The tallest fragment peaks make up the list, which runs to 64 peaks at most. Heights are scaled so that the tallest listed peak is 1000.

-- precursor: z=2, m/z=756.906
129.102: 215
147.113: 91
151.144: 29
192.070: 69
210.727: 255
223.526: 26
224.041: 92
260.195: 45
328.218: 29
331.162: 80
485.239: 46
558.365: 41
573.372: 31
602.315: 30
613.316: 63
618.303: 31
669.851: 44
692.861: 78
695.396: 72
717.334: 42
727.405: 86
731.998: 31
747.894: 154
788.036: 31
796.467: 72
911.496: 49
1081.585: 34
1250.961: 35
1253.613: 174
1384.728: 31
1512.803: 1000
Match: KSDTAVDHTGLGAIK 50%; or KSDTAVDHTGIGAIK 50%
Leucine and isoleucine cannot be told apart here.
Neutral mass: 1511.797 Da
What each peak is under the best match: y(1)-H2O = 129.10 | y(1) = 147.11 | y(2) = 260.20 | b(3) = 331.16 | b(5)-H2O = 485.24 | y(6) = 558.37 | b(6) = 602.32 | b(13)-H2O²⁺ = 618.30 | y(14)²⁺ = 692.86 | b(7) = 717.33 | precursor-H2O²⁺ = 747.89 | y(8) = 796.47 | y(9) = 911.50 | y(11) = 1081.59 | b(13) = 1253.61 | y(14) = 1384.73 | precursor = 1512.80

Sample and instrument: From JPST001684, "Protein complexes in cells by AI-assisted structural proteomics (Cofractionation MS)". Source organism: Bacillus subtilis subsp. subtilis str. 168. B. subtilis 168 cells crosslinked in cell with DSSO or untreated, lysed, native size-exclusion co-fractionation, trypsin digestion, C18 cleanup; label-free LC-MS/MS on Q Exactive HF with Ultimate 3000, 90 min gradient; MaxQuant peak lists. Sample conditions: strain: 168. Protease for the digest: trypsin.